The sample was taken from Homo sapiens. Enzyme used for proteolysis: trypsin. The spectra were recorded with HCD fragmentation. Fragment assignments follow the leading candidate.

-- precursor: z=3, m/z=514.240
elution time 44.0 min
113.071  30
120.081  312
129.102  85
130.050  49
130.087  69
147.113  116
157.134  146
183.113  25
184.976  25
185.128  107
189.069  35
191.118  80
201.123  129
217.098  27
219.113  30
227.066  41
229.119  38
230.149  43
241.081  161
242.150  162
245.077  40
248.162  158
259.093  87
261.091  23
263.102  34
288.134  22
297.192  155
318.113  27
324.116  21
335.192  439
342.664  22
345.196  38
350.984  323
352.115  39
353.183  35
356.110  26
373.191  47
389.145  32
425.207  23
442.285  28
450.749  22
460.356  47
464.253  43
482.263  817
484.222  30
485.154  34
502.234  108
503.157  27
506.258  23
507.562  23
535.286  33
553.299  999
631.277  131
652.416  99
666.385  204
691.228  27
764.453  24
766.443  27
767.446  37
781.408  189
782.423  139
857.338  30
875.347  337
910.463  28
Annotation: 553.299 -> y5 | 482.263 -> y4 | 335.192 -> y3 | 875.347 -> b8 | 120.081 -> Imm-F | 666.385 -> y6 | 781.408 -> y7 | 242.150 -> b3 | 241.081 -> int. EE-H2O | 248.162 -> y2 | 157.134 -> a2 | 631.277 -> b6 | 201.123 -> int. DL-CO | 147.113 -> y1 | 502.234 -> b5 | 185.128 -> b2 | 259.093 -> int. EE | 129.102 -> y1-H2O | 191.118 -> int. AF-CO | 130.087 -> y1-NH3 | 373.191 -> b4 | 230.149 -> y2-H2O | 464.253 -> y4-H2O | 227.066 -> int. ED-H2O | 245.077 -> int. ED | 229.119 -> int. DL | 345.196 -> a4 | 189.069 -> int. GM | 535.286 -> y5-H2O | 857.338 -> b8-H2O | 219.113 -> int. AF | 484.222 -> b5-H2O | 910.463 -> y8 | 318.113 -> int. GME | 261.091 -> int. ME
Sequence: LAGMEEEDLAFSTK [90%]
Elemental formula: C66H105N15O25S
Calculated monoisotopic mass: 1539.7127 Da
From protein: General transcription and DNA repair factor IIH helicase/translocase subunit XPB (ERCC3, P19447)
Precursor neutral mass: 1539.698 Da
Order not shown by the fragments: L1-A2